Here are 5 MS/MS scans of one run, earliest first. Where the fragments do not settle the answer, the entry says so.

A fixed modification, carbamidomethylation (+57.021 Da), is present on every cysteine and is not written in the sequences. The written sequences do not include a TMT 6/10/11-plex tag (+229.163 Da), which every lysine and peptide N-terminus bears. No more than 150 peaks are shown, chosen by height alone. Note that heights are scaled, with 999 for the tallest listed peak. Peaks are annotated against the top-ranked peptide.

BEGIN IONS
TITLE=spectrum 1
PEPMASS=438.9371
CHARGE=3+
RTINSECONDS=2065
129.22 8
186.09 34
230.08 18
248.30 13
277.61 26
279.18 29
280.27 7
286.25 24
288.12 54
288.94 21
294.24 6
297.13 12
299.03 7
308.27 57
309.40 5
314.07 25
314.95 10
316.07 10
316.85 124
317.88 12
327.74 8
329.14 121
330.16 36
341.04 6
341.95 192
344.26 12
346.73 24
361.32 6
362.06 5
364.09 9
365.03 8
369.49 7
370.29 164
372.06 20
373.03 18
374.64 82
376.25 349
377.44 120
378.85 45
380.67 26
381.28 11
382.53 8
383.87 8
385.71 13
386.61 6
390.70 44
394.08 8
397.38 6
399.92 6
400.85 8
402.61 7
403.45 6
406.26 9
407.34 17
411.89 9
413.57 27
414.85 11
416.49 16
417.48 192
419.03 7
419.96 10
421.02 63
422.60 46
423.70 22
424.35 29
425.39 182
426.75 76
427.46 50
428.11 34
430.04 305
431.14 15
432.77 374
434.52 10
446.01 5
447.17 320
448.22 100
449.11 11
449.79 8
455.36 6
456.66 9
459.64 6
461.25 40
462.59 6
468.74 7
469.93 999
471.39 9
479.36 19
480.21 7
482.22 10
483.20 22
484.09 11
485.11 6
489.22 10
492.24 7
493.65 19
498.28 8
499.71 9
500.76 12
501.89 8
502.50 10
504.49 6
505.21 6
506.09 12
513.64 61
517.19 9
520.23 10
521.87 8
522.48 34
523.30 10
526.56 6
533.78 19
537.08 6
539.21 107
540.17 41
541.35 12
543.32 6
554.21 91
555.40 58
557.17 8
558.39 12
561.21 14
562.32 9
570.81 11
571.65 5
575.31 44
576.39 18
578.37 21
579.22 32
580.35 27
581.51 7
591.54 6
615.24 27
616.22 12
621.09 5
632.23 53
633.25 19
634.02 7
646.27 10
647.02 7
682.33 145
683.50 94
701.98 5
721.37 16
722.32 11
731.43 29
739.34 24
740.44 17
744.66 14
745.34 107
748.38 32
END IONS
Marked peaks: 376.25 [y1]; 447.17 [y2]; 575.31 [y3]; 632.23 [y4]; 316.85 [y4++]; 380.67 [y5++]; 329.14 [b1]; 483.20 [b3]; 554.21 [b4]; 682.33 [b5]; 341.95 [b5++]; 739.34 [b6]; 370.29 [b6++]; 469.93 [b8++]; 425.39 [b7-H2O++]; 432.77 [precursor-H2O+++]; 377.44 [y1 isotope]; 448.22 [y2 isotope]; 576.39 [y3 isotope]; 633.25 [y4 isotope]
Rank 1: VPGAQGQAK picked at isotope +1
P(correct): 99%
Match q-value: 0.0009

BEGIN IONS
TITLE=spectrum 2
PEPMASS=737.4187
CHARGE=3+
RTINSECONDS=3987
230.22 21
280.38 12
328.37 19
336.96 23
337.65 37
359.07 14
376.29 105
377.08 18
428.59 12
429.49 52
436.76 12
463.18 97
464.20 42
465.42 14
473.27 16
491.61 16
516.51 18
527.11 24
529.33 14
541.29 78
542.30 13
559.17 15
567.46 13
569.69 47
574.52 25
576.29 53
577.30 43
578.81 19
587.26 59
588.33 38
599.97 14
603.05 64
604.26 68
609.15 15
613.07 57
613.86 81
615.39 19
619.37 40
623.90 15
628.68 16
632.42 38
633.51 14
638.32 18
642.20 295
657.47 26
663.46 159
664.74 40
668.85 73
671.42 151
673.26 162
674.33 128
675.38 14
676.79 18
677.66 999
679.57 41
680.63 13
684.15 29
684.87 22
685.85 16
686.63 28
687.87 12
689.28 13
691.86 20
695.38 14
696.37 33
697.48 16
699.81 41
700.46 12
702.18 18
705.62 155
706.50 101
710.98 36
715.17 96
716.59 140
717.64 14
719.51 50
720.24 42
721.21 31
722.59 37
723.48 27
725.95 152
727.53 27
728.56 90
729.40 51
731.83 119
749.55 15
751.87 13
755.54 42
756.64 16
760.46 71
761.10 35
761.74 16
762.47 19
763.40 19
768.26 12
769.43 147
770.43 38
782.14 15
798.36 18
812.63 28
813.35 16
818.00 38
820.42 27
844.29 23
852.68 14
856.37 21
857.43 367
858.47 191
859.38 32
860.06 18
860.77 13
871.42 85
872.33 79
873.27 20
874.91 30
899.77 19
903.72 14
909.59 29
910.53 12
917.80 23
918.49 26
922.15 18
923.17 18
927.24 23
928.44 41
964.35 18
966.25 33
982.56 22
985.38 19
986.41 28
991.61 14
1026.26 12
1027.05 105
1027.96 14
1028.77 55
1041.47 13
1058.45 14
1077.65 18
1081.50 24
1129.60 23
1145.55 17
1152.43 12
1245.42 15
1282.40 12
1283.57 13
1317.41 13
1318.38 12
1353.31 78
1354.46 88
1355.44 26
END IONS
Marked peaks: 376.29 [y1]; 463.18 [y2]; 576.29 [y3]; 673.26 [y4]; 857.43 [y6]; 928.44 [y7]; 1129.60 [y10]; 587.26 [b1]; 1081.50 [b6]; 642.20 [b9++]; 677.66 [b10++]; 725.95 [b11++]; 769.43 [b12++]; 818.00 [b13++]; 820.42 [b4-H2O]; 858.47 [y6 isotope]
Rank 1: KPGN(-17.03)NEGSGAPSPLSK
P(correct): 40%
Alternatives: KPGNN(-17.03)EGSGAPSPLSK (prob. 30%)
The fragments leave the site open.

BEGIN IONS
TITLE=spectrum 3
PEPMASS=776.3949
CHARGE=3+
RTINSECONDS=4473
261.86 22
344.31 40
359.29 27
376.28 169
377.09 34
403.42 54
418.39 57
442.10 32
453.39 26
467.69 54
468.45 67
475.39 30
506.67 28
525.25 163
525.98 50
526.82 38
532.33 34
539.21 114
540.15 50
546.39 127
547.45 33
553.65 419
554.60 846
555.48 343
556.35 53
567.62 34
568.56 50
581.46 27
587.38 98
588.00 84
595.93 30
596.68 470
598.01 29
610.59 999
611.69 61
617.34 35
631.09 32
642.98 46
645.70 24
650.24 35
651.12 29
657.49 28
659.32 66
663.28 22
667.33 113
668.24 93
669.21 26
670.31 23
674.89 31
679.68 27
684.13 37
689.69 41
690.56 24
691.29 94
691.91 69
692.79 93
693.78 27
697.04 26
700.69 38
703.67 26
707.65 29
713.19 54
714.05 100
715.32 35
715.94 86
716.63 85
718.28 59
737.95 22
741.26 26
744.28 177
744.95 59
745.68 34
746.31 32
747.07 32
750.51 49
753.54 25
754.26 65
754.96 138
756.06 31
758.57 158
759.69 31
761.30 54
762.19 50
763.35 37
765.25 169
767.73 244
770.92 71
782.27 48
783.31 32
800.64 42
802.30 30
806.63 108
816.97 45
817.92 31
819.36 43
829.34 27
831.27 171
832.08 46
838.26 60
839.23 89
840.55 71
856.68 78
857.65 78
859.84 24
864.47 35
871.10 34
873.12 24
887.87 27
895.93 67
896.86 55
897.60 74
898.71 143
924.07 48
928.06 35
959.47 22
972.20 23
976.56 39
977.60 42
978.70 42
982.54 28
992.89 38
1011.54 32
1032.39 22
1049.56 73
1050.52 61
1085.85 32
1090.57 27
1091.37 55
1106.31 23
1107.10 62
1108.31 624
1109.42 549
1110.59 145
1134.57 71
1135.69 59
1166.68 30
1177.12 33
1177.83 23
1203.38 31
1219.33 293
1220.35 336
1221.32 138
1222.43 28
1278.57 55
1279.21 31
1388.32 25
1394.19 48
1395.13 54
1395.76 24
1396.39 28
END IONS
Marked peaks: 376.28 [y1]; 539.21 [y2]; 667.33 [y3]; 782.27 [y4]; 1108.31 [y7]; 554.60 [y7++]; 1278.57 [y9]; 691.29 [b4]; 525.25 [b7++]; 553.65 [b8++]; 1219.33 [b9]; 610.59 [b9++]; 715.94 [b11++]; 831.27 [b13++]; 765.25 [y4-NH3]; 377.09 [y1 isotope]; 540.15 [y2 isotope]; 1109.42 [y7 isotope]
Rank 1: NPLHNEDGLPNN(+0.98)DQYK
P(correct): 80%
Alternatives: NPLHNEDGLPN(+0.98)NDQYK (prob. 10%); NPLHNEDGLPNNDQ(+0.98)YK (prob. 5%)
The fragments leave the site open.

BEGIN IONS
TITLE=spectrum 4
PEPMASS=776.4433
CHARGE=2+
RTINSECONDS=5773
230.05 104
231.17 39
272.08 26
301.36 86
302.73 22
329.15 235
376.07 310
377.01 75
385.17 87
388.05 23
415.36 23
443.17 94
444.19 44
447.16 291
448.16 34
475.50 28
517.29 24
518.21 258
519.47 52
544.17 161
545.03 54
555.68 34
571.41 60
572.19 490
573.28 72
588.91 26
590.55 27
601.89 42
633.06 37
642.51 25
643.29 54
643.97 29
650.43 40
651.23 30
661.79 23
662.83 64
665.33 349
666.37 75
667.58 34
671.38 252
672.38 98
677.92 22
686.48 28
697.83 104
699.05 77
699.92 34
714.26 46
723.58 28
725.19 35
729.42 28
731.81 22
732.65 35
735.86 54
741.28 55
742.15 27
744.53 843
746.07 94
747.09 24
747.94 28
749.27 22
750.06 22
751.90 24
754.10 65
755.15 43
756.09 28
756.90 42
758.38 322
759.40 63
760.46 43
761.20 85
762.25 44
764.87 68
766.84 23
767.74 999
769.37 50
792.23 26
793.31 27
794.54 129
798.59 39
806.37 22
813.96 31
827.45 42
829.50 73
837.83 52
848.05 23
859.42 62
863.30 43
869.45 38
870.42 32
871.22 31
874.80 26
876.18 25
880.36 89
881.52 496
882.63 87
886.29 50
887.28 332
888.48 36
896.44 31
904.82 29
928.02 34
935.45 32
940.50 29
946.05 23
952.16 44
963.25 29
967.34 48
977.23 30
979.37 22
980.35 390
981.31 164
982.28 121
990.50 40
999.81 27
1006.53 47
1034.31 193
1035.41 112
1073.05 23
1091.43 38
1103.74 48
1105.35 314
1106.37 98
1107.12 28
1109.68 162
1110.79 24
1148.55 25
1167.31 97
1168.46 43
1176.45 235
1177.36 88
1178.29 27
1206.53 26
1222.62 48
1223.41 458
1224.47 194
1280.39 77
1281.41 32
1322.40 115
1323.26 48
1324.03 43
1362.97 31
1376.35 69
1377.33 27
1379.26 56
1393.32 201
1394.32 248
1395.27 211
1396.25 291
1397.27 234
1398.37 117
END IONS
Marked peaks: 376.07 [y1]; 447.16 [y2]; 518.21 [y3]; 665.33 [y4]; 794.54 [y5]; 881.52 [y6]; 980.35 [y7]; 1109.68 [y8]; 1223.41 [y9]; 329.15 [b1]; 443.17 [b2]; 572.19 [b3]; 671.38 [b4]; 758.38 [b5]; 887.28 [b6]; 1034.31 [b7]; 1105.35 [b8]; 1176.45 [b9]; 863.30 [y6-H2O]; 1091.43 [y8-H2O]; 741.28 [b5-NH3]; 544.17 [a3]; 643.29 [a4]; 377.01 [y1 isotope]; 448.16 [y2 isotope]; 573.28 [b3 isotope]; 666.37 [y4 isotope]; 672.38 [b4 isotope]; 742.15 [b5-NH3 isotope]; 759.40 [b5 isotope]; 882.63 [y6 isotope]; 981.31 [y7 isotope]; 1035.41 [b7 isotope]; 1106.37 [b8 isotope]; 1110.79 [y8 isotope]; 1177.36 [b9 isotope]; 1224.47 [y9 isotope]
Rank 1: VNEVSQ(+0.98)FAAK
P(correct): 99%
Precursor mass error: +0.7 ppm
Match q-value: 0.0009

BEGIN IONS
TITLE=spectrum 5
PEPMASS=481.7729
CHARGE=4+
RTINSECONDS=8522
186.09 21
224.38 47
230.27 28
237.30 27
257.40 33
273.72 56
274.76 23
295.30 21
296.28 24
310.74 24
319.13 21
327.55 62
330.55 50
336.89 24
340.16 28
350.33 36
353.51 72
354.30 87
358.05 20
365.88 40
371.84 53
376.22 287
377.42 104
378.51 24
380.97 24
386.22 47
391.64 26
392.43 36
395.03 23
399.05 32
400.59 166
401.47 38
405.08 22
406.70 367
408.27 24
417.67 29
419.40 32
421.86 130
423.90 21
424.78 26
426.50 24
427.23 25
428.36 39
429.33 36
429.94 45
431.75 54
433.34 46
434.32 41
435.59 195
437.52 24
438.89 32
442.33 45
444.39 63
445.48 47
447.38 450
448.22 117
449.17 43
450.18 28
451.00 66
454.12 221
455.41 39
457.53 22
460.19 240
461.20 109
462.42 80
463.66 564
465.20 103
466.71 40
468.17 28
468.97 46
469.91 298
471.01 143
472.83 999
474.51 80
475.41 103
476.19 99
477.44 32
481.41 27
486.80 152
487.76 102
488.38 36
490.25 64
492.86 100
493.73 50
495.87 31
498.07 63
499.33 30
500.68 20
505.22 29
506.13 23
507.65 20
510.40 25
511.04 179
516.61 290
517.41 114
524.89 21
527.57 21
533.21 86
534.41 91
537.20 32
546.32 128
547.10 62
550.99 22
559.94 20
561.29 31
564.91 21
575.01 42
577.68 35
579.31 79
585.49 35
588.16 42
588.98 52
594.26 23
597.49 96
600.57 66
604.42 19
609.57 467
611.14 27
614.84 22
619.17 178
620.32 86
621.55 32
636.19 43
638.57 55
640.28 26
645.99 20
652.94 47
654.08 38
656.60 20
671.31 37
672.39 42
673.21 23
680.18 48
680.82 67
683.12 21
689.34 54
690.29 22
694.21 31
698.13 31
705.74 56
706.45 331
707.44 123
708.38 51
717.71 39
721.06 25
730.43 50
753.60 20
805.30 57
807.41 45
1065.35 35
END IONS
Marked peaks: 376.22 [y1]; 447.38 [y2]; 546.32 [y3]; 609.57 [y9++]; 490.25 [b2]; 619.17 [b3]; 706.45 [b4]; 460.19 [b6++]; 533.21 [b7++]; 597.49 [b8++]; 448.22 [y2 isotope]; 620.32 [b3 isotope]; 707.44 [b4 isotope]
Rank 1: FLESPDFQPSVAK picked at isotope +1
P(correct): 99%
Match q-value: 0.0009

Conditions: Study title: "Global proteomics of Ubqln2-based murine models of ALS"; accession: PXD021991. Organisms in this study: Homo sapiens and Mus musculus. Conditions of this sample: material: hippocampus; tmt channels: Ubqln2 knockout and wild type littermates mixed; method: TMT10-plex SPS-MS3, Orbitrap Fusion; fraction: 10. Proteins were cut into peptides with trypsin. Fragmentation: CID. Expect fragment mass errors of up to 0.5 m/z.